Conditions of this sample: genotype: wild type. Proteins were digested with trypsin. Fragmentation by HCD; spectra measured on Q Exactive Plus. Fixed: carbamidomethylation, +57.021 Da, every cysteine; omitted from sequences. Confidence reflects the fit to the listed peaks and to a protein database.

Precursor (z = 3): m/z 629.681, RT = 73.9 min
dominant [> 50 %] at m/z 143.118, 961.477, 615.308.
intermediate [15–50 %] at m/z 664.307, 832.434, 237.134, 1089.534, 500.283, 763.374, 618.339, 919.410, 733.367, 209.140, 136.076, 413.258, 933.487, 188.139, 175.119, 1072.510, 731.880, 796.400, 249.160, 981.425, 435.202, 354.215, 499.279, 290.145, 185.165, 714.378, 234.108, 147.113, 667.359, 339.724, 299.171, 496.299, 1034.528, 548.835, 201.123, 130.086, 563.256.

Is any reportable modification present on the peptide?
No modification to report.

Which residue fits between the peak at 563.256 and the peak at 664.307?
Peak-to-peak difference 101.051; matches threonine (T), residue mass 101.048.

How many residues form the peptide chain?
Residues: 16.

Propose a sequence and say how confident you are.
RPNKPLFTGLVTQCQK
Posterior probability: 0.99

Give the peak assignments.
664.31	y5
237.13	b2-NH3
763.37	y6
933.49	y8
435.20	y3
147.11	y1
496.30	b4
1034.53	y9
130.09	y1-NH3
563.26	y4

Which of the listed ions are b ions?
b4.